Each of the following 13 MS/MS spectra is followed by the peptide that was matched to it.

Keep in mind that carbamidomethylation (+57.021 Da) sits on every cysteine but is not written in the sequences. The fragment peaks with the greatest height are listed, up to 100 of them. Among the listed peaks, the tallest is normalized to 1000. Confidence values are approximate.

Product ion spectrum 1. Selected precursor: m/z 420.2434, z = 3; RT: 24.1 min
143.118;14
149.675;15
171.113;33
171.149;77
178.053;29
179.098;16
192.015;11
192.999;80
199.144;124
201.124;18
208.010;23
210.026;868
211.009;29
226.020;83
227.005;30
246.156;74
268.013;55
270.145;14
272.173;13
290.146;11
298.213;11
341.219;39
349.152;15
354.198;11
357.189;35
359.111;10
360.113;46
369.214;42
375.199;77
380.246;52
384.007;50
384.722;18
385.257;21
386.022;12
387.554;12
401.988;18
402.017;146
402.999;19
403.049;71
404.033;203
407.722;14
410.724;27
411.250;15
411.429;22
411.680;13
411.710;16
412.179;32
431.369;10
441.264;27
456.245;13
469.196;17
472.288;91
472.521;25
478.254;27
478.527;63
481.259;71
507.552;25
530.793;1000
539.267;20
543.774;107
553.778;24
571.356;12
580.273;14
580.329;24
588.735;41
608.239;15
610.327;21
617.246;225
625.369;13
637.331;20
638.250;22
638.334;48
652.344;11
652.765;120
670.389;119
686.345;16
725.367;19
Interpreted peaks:
171.149	a2+
199.144	b2+
290.146	y2+
298.213	b3+
354.198	y9+++
407.722	y7++
481.259	y8++
530.793	y9++
580.329	y10++
686.345	y6+
Interpretation: VVVFKPAIDDR
Confidence in the match: near certain, 99%
Other contenders: -
Matched intensity: 28%
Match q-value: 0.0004

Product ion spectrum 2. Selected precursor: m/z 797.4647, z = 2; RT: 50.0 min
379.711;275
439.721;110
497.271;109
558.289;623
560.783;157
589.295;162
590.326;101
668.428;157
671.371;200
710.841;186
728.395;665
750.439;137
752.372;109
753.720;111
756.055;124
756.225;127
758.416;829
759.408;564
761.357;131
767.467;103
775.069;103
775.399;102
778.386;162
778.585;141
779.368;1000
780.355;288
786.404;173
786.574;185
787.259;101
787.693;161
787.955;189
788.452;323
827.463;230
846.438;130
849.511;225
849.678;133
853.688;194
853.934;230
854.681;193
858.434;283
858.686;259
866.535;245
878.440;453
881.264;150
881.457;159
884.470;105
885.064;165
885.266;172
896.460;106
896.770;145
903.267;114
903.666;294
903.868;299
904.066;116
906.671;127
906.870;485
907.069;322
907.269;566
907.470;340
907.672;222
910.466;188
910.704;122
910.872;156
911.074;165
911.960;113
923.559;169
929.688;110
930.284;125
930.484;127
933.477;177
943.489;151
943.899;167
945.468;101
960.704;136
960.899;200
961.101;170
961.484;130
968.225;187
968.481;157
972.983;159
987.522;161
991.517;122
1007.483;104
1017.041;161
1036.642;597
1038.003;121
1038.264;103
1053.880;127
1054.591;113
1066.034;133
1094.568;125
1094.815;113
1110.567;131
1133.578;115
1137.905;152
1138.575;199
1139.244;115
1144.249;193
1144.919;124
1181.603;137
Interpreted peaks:
558.289	y5+
671.371	y6+
728.395	y7+
750.439	b7-NH3+
767.467	b7+
827.463	y8+
849.511	b8-NH3+
866.535	b8+
923.559	b9+
1036.642	b10+
1054.591	y10+
Interpretation: ALEILNLVGLPNAEK
Confidence in the match: very likely, 90%
Other contenders: -
Matched intensity: 16%
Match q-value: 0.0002

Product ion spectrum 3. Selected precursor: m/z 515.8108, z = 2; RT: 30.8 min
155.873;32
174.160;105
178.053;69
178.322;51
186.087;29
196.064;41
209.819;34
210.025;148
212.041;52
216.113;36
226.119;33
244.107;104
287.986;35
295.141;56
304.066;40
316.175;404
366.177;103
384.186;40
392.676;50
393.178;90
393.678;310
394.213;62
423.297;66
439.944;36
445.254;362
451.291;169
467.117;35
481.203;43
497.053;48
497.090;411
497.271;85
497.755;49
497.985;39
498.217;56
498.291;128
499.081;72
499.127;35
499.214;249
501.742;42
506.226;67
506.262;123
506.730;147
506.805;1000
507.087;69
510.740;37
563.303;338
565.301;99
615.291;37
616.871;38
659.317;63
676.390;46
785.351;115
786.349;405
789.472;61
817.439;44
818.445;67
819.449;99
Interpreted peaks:
451.291	b4-NH3+
506.805	prec-H2O++
563.303	y5+
676.390	y6+
789.472	y7+
Interpretation: QLLISIESK
Confidence in the match: very likely, 90%
Other contenders: -
Matched intensity: 24%
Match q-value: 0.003

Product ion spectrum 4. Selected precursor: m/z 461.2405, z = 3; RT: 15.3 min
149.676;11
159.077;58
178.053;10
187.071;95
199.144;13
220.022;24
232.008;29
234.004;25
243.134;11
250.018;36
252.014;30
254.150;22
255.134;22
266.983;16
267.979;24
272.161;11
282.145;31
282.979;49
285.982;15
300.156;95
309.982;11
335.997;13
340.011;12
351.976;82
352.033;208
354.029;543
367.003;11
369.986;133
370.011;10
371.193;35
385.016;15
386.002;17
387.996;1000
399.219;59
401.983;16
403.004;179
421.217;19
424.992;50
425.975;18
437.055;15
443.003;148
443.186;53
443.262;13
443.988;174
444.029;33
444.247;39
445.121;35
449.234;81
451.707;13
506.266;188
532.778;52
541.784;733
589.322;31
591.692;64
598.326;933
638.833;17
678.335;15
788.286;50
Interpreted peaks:
159.077	a2+
187.071	b2+
272.161	a3+
282.145	b3-H2O+
300.156	b3+
371.193	b4+
399.219	y11+++
506.266	y9++
532.778	y10-H2O++
541.784	y10++
589.322	y11-H2O++
598.326	y11++
Interpretation: DALATQDHNAVVK
Confidence in the match: very likely, 90%
Other contenders: -
Matched intensity: 40%
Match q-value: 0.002

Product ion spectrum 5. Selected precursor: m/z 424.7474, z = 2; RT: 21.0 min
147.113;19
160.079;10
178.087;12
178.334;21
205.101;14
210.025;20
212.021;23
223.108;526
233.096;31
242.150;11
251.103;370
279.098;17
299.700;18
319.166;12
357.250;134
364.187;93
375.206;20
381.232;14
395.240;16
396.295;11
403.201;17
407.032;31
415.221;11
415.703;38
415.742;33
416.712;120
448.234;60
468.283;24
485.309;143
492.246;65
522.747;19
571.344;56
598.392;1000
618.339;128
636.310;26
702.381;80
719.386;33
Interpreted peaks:
147.113	y1+
223.108	a2+
233.096	b2-H2O+
242.150	int(IQ)
251.103	b2+
299.700	y5++
357.250	y3+
364.187	b3+
381.232	y6++
415.742	prec-H2O++
468.283	y4-NH3+
485.309	y4+
492.246	b4+
598.392	y5+
702.381	b6+
Interpretation: SYIQPLK
Confidence in the match: very likely, 95%
Other contenders: -
Matched intensity: 78%
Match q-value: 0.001

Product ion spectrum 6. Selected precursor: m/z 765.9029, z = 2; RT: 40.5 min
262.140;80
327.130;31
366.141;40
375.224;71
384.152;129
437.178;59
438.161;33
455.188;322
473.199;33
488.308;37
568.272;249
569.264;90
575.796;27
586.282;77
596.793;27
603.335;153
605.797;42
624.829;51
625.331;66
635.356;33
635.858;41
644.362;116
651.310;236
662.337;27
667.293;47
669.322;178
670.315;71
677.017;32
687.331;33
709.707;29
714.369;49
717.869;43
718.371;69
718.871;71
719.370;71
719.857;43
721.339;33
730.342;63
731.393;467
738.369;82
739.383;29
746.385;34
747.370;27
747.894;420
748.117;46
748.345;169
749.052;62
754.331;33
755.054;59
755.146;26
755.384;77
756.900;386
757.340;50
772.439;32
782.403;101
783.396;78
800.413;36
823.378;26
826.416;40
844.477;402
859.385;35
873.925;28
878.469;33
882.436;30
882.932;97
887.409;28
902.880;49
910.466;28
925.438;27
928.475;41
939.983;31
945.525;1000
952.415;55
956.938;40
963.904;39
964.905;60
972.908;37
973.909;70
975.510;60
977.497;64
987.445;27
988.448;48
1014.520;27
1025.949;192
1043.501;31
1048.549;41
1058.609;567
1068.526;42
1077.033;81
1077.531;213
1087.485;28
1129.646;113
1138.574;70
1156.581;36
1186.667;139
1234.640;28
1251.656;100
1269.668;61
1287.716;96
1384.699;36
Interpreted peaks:
262.140	y2+
327.130	b3-H2O+
375.224	y3+
384.152	b4-H2O+
455.188	b5-H2O+
473.199	b5+
488.308	y4+
568.272	b6-H2O+
586.282	b6+
603.335	y5+
635.356	y12-H2O++
635.858	y12-H2O++ 13C
644.362	y12++
669.322	b7-H2O+
687.331	b7+
714.369	y6-NH3+
731.393	y6+
756.900	prec-H2O++
782.403	b8-H2O+
800.413	b8+
844.477	y7+
910.466	b9-H2O+
928.475	b9+
945.525	y8+
1043.501	b10+
1058.609	y9+
1129.646	y10+
1138.574	b11-H2O+
1156.581	b11+
1186.667	y11+
1251.656	b12-H2O+
1269.668	b12+
1287.716	y12+
1384.699	b13+
Interpretation: ENTGALTIQDLIDK
Confidence in the match: near certain, 99%
Other contenders: -
Matched intensity: 57%
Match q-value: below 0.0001

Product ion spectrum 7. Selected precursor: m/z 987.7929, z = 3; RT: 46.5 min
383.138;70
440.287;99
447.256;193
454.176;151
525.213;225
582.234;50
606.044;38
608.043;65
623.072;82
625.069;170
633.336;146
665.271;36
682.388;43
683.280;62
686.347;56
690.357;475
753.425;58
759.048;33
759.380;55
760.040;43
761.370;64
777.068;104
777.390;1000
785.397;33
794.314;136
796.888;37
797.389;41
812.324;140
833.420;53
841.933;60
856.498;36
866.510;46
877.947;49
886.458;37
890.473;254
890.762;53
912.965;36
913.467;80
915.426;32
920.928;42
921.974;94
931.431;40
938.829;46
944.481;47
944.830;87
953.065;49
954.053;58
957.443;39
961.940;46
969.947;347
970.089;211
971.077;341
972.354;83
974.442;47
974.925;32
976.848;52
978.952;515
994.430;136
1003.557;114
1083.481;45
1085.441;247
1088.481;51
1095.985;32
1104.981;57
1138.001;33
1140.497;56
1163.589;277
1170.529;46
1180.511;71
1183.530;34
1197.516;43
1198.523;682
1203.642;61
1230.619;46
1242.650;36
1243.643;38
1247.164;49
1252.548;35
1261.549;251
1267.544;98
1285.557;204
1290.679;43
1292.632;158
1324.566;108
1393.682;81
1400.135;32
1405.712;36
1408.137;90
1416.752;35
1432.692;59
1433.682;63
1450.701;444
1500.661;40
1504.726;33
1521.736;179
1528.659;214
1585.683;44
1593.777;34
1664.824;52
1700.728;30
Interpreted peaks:
440.287	y4+
682.388	y6+
753.425	y7+
866.510	y8+
1104.981	b20++
1140.497	b21++
1197.516	b22++
1242.650	y12+
1243.643	y12+ 13C
1252.548	b23-H2O++
1261.549	b23++
1405.712	y13+
1408.137	b26++
Interpretation: GEGDSPWIHFDDTVYGGDFLANQPPVK
Confidence in the match: very likely, 90%
Other contenders: -
Matched intensity: 8%
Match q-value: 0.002

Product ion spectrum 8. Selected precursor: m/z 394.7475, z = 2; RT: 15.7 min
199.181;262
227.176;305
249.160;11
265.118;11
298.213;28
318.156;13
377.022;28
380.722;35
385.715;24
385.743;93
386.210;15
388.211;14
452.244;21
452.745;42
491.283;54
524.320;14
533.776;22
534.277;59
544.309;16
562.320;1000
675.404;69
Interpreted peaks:
199.181	a2+
227.176	b2+
298.213	b3+
385.743	prec-H2O++
491.283	y5+
544.309	y6-H2O+
562.320	y6+
675.404	y7+
Interpretation: ILATSVGK
Confidence in the match: very likely, 90%
Other contenders: -
Matched intensity: 86%
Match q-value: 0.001

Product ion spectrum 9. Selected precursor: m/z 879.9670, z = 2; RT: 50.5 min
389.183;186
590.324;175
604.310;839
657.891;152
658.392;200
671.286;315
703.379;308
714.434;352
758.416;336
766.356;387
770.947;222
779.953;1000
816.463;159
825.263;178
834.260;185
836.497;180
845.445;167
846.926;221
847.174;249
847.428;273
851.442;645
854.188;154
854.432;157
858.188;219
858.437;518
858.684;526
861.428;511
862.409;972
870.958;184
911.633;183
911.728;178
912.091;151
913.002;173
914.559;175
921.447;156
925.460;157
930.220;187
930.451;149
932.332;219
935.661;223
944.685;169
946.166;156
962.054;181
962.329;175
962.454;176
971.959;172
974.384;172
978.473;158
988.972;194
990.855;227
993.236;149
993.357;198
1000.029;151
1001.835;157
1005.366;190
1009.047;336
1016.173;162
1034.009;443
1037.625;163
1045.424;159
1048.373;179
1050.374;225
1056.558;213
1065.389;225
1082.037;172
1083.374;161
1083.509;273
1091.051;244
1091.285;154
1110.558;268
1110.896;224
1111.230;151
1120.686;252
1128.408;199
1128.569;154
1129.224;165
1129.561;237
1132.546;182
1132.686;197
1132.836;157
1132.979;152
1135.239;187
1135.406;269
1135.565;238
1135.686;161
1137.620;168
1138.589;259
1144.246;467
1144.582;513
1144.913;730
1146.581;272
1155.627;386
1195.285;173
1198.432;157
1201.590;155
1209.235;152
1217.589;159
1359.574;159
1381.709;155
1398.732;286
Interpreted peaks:
604.310	y5+
703.379	y6+
816.463	y7+
870.958	prec-H2O++
925.460	b9-H2O+
1056.558	b10+
1128.569	y10-H2O+
1129.561	y10-NH3+
1137.620	b11-H2O+
1146.581	y10+
1155.627	b11+
1381.709	b13-NH3+
1398.732	b13+
Interpretation: GIITDLDNTLVGWDVK
Confidence in the match: very likely, 90%
Other contenders: -
Matched intensity: 14%
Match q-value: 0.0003

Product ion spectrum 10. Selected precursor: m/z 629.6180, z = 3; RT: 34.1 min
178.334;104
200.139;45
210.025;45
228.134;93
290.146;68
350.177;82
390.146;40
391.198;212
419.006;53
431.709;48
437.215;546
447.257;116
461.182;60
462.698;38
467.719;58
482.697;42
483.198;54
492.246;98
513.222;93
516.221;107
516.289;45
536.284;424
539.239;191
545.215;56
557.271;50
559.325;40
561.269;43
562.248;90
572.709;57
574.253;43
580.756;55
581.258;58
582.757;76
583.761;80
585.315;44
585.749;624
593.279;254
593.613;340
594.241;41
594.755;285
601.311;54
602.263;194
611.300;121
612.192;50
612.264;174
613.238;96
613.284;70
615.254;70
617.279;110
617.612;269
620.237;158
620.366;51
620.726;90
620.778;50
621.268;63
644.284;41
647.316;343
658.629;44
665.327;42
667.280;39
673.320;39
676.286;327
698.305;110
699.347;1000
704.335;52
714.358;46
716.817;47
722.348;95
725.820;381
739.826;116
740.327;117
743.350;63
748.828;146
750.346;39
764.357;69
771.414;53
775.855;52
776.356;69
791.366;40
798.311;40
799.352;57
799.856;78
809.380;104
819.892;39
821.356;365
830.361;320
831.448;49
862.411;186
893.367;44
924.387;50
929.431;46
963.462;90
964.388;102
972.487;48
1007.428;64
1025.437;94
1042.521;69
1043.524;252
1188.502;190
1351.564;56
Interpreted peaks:
200.139	a2+
228.134	b2+
290.146	y2+
350.177	y5++
390.146	int(QCT)
391.198	b3+
431.709	y6++
437.215	y3+
492.246	b4+
536.284	y4+
561.269	b5-H2O+
562.248	y8++
698.305	y11++
699.347	y5+
739.826	y12-H2O++
740.327	y12-H2O++ 13C
748.828	y12++
764.357	b7+
821.356	y13-H2O++
830.361	y13++
862.411	y6+
924.387	b8+
963.462	y7+
1007.428	b9-H2O+
1025.437	b9+
1188.502	b10+
1351.564	b11+
Interpretation: NLYTSGQCTYYVFDR
Confidence in the match: near certain, 99%
Other contenders: -
Matched intensity: 39%
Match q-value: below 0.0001

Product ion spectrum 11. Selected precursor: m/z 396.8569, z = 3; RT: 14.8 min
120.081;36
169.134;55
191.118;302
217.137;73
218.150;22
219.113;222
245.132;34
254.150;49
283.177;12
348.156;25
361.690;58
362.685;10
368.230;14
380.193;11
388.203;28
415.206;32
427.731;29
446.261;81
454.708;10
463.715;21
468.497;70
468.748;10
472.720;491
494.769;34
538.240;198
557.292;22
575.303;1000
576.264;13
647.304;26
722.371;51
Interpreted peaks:
217.137	a2+
245.132	b2+
362.685	y6-H2O++
380.193	int(ELH)
415.206	y7++
463.715	y8-H2O++
472.720	y8++
538.240	y9++
Interpretation: LMDSTELHDK
Confidence in the match: very likely, 90%
Other contenders: -
Matched intensity: 29%
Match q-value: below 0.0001

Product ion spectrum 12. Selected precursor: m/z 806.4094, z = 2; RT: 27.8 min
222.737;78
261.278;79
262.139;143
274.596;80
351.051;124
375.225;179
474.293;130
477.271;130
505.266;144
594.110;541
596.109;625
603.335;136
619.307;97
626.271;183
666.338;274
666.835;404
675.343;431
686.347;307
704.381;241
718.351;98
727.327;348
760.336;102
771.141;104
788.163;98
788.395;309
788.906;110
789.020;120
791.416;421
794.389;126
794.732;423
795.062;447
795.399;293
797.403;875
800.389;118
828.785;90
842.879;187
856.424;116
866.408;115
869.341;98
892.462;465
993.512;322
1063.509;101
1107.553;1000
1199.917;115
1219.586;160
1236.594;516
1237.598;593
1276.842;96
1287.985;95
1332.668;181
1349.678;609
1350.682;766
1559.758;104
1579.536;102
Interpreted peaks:
262.139	y2+
375.225	y3+
474.293	y4+
477.271	a4+
505.266	b4+
603.335	y5+
619.307	b5+
666.338	y12-H2O++
666.835	y12-NH3++
675.343	y12++
704.381	y6+
791.416	y7+
797.403	prec-H2O++
892.462	y8+
993.512	y9+
1107.553	y10+
1219.586	b11-H2O+
1236.594	y11+
1237.598	b11+
1332.668	b12-H2O+
1349.678	y12+
1350.682	b12+
Interpretation: YVLENTTSTEVIDK
Confidence in the match: near certain, 99%
Other contenders: -
Matched intensity: 58%
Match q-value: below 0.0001

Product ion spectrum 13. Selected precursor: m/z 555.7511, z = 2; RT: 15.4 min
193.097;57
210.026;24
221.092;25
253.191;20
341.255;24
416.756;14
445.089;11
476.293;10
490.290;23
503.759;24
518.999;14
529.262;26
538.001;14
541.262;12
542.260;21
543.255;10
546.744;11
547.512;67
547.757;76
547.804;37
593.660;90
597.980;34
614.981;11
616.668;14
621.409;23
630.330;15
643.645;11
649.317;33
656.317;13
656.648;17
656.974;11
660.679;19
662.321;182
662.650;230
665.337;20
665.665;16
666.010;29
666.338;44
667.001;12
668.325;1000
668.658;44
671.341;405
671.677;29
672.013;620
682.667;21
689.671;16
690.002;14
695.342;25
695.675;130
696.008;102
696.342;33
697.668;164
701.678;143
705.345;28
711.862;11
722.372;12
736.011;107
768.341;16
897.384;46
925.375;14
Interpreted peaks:
546.744	prec-H2O++
768.341	y6+
897.384	y7+
Interpretation: NVEYVEDDK
Confidence in the match: very likely, 90%
Other contenders: -
Matched intensity: 2%
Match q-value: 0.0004

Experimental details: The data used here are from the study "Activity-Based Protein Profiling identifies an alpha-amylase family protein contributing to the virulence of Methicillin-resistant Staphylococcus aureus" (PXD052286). Species sampled: Staphylococcus aureus. Live cells labelled with biotinylated probes (2 µM) or DMSO, lysed in RIPA, streptavidin enrichment, on-bead trypsin digestion, C18 cleanup; nanoLC C18 60 min gradient, Orbitrap Exploris 480 DDA Top20; Proteome Discoverer 2.5. For digestion, trypsin was used. Tandem mass spectra were obtained by CID.